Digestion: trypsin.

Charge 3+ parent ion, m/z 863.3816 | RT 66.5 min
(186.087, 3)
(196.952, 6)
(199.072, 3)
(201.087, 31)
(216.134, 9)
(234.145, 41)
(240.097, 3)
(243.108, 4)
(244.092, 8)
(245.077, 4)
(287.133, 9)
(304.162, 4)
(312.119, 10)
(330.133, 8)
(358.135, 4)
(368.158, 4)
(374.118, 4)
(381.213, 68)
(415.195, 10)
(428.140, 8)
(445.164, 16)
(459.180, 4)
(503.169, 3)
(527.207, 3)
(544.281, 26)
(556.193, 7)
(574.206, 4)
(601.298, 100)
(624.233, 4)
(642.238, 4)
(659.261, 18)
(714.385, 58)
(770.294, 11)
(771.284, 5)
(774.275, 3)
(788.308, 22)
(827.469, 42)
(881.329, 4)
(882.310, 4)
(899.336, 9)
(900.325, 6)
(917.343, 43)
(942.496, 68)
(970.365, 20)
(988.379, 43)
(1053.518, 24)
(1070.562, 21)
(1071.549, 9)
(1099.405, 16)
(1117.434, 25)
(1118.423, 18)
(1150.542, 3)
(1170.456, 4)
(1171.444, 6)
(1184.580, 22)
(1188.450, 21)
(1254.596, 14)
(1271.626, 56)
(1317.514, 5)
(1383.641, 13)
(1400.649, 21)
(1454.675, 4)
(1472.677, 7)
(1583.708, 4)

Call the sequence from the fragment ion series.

The precursor m/z of 863.3816 at charge 3+ translates to a neutral mass of 2587.123 Da.

The y ladder begins at 19.018 (water plus a proton) and is read from the C-terminus:
y2 234.145: +215.127 = a gap consistent with K + S
y3 381.213: +147.068 = F
y4 544.281: +163.068 = Y
y5 601.298: +57.017 = G
y6 714.385: +113.087 = L/I
y7 827.469: +113.084 = L/I
y8 942.496: +115.027 = D
y9 1070.562: +128.066 = Q
y11 1271.626: +201.064 = a gap consistent with N + S
y12 1400.649: +129.023 = E
Subtracting the last y ion from MH+: 1187.48 = a gap, left open

b ladder (N-terminus first), start = proton (1.007):
b? 287.133: +286.126 = a gap, left open
b? 415.195: +128.062 = Q
b? 659.261: +244.066 = a gap consistent with D + E
b? 788.308: +129.047 = E
b? 917.343: +129.035 = E
b? 988.379: +71.036 = A
b? 1117.434: +129.055 = E
b? 1317.514: +200.080 = a gap consistent with A + E

Joining the ladders at b 1117.434 and y 1400.649: 71.05 = A

Together the steps give (286.126 Da)Q(244.066 Da)EEAEAE(201.064 Da)QDLLGYF(215.127 Da), with each open stretch written as its mass. Read L as L or I.

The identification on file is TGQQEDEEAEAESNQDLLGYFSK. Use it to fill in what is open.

TGQ accounts for the 286.126 gap (calc. 286.128).
ED accounts for the 244.066 gap (calc. 244.070).
SN accounts for the 201.064 gap (calc. 201.075).
SK accounts for the 215.127 gap (calc. 215.127).
The peptide's calculated mass is 2587.120 Da.

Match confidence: 99%
Matched peaks: 234.15 -> y2+ +SK, 381.21 -> y3+ +F, 544.28 -> y4+ +Y, 601.30 -> y5+ +G, 714.39 -> y6+ +L, 827.47 -> y7+ +L, 942.50 -> y8+ +D, 1070.56 -> y9+ +Q, 1184.58 -> y10+ +N, 1271.63 -> y11+ +S, 1400.65 -> y12+ +E, 287.13 -> b3+ +TGQ, 415.20 -> b4+ +Q, 659.26 -> b6+ +ED, 788.31 -> b7+ +E, 917.34 -> b8+ +E, 988.38 -> b9+ +A, 1117.43 -> b10+ +E, 1188.45 -> b11+ +A, 1317.51 -> b12+ +E, 216.13 -> y2-H2O+, 1053.52 -> y9-NH3+, 1254.60 -> y11-NH3+, 1383.64 -> y12-NH3+, 1454.68 -> y13-NH3+, 1583.71 -> y14-NH3+, 527.21 -> b5-NH3+, 642.24 -> b6-NH3+, 770.29 -> b7-H2O+, 771.28 -> b7-NH3+, 899.34 -> b8-H2O+, 900.33 -> b8-NH3+, 970.37 -> b9-H2O+, 1099.41 -> b10-H2O+, 1170.46 -> b11-H2O+, 1171.44 -> b11-NH3+, 186.09 -> int GQ, 201.09 -> int EA, 243.11 -> int NQ, 244.09 -> int QD, 245.08 -> int ED, 358.14 -> int NQD, 368.16 -> int GYF, 374.12 -> int EDE